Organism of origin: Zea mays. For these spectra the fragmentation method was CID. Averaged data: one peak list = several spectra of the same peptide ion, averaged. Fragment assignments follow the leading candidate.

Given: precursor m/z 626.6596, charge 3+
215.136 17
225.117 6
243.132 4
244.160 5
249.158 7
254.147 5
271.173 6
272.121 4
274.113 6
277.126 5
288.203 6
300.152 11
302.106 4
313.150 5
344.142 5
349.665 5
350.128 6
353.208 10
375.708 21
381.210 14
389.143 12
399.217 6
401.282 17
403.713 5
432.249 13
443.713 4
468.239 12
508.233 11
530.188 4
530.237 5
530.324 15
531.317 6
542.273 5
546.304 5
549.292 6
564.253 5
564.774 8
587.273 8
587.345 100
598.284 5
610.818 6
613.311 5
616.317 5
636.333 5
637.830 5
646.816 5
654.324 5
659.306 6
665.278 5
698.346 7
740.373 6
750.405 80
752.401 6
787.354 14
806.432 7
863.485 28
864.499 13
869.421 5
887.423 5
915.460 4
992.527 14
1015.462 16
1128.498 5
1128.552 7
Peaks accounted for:
- 288.20: y2
- 401.28: y3
- 530.32: y4
- 587.35: y5
- 750.41: y6
- 375.71: y6++
- 863.49: y7
- 432.25: y7++
- 992.53: y8
- 546.30: y9++
- 740.37: y12++
- 243.13: b2
- 300.15: b3
- 399.22: b4
- 787.35: b7
- 1015.46: b9
- 1128.55: b10
- 271.17: y2-NH3
- 225.12: b2-H2O
- 381.21: b4-H2O
- 468.24: b5-H2O
- 654.32: b6-H2O
- 215.14: a2
- 274.11: internal SW
- 302.11: internal WD
- 344.14: internal DVE
- 350.13: internal YGE
- 389.14: internal SWD
- 864.50: y7 isotope
Candidates:
1. ELGVSWDVELYGELLR (prob. 0.99)
Modified residues: none; Molecular formula: C86H132N20O27; Calculated mass: 1876.9571 Da; Explained intensity: 70%; Backbone bonds with an ion: 11 of 15